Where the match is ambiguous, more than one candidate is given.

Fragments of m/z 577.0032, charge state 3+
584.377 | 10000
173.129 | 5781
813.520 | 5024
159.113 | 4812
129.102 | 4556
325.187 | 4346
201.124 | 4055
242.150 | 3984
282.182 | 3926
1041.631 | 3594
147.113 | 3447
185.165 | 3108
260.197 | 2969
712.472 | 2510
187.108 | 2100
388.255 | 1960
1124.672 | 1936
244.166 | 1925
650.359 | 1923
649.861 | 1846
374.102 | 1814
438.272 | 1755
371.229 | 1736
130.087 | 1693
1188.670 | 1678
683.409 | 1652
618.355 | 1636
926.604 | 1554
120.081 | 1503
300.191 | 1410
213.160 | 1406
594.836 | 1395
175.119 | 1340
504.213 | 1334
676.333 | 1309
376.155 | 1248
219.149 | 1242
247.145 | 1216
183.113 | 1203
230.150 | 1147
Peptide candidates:
* LSVLQM[+15.9949]DITKPVQIK (confidence 99%)
Modified residues: oxidation on M6
Chemical formula: C77H137N19O23S
Explained intensity: 89%
Backbone bonds with an ion: 12 of 14
Precursor neutral mass: 1727.988 Da
Order not shown by the fragments: L1-S2, L4-Q5
Fragment assignments: 129.102 y1-H2O, 130.087 y1-NH3, 147.113 y1, 159.113 int. SV-CO, 173.129 a2, 183.113 b2-H2O, 185.165 int. VL-CO, 187.108 int. SV, 201.124 b2, 213.160 int. VL, 230.150 int. TK, 242.150 int. LQ, 244.166 y4 2+, 260.197 y2, 282.182 b3-H2O, 300.191 b3, 325.187 int. PVQ, 371.229 y3-NH3, 376.155 int. M[+15.9949]DI, 388.255 y3, 438.272 int. PVQI, 504.213 int. LQM[+15.9949]D, 584.377 y5, 594.836 y10 2+, 649.861 y11-H2O 2+, 650.359 y11-NH3 2+, 712.472 y6, 813.520 y7, 926.604 y8, 1041.631 y9, 1124.672 y10-CH4SO, 1188.670 y10

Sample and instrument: The origin of the sample is Homo sapiens. Digestion of the proteins employed trypsin. Dissociation method: HCD.